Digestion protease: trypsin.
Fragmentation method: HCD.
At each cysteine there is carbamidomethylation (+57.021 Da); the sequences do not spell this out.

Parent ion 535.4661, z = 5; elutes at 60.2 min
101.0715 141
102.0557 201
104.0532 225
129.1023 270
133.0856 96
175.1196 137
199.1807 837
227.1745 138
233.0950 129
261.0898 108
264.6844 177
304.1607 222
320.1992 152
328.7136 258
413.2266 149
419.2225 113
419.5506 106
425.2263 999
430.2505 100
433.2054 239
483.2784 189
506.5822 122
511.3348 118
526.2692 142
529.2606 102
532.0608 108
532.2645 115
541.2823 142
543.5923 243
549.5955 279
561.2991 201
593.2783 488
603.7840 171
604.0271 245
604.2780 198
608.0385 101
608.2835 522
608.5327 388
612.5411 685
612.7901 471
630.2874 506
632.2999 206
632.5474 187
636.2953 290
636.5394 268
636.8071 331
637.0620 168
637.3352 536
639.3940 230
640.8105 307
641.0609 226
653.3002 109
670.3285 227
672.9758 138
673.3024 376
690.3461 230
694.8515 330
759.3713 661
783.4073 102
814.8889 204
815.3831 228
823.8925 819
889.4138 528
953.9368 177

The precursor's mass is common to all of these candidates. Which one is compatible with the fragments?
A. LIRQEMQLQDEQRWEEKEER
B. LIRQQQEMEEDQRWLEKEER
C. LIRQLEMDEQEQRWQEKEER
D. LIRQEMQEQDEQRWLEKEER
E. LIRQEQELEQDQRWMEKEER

It's B: LIRQQQEMEEDQRWLEKEER. Count the b and y ions that match: 7 for A, 20 for B, 7 for C, 12 for D and 7 for E.

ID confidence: 99%
Ions assigned:
- 101.07: imm(Q)
- 102.06: imm(E)
- 104.05: imm(M)
- 175.12: y1
- 199.18: a2
- 227.17: b2
- 233.10: internal-EM-28
- 261.09: internal-EM
- 304.16: y2
- 320.20: b5^2
- 413.23: internal-RQQ
- 425.23: y9^3
- 433.21: y3
- 506.58: y11^3
- 511.33: b4
- 532.06: precursor-17^5
- 532.26: precursor-17^5+i
- 541.28: internal-RQQQ
- 549.60: y12^3
- 561.30: y4
- 593.28: y13^3
- 636.30: y14^3
- 637.34: y9^2
- 639.39: b5
- 690.35: y5
- 694.85: y10^2
- 759.37: y11^2
- 814.89: y12-18^2
- 815.38: y12-17^2
- 823.89: y12^2
- 889.41: y13^2
- 953.94: y14^2